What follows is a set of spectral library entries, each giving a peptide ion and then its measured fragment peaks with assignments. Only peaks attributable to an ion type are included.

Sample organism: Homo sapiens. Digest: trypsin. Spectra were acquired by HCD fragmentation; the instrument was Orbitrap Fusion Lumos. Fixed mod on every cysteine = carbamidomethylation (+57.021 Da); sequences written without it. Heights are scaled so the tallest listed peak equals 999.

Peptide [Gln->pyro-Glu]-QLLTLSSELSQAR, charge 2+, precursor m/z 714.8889
175.118 260 y1
197.129 206 a2
310.208 233 a3
338.208 239 b3
421.245 673 b4-H2O
439.256 327 b4
461.247 248 y4
574.325 333 y5
639.361 191 b6
790.409 414 y7
877.436 999 y8
990.520 327 y9
Confidence in the match: 99%

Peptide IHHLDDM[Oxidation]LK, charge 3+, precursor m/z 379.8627
84.082 338 imm K-NH3
86.097 999 imm L/I
104.054 81 imm M
110.072 705 imm H
129.104 269 y1-H2O
130.088 208 y1-NH3
147.114 223 y1
247.132 57 internal HH-CO
251.154 93 b2
260.199 54 y2
275.129 139 internal HH
343.239 52 y3-CH4SO
370.204 114 b3-H2O
388.213 85 b3
458.267 73 y4-CH4SO
573.292 79 y5-CH4SO
637.297 55 y5
686.384 104 y6-CH4SO
Confidence in the match: 99%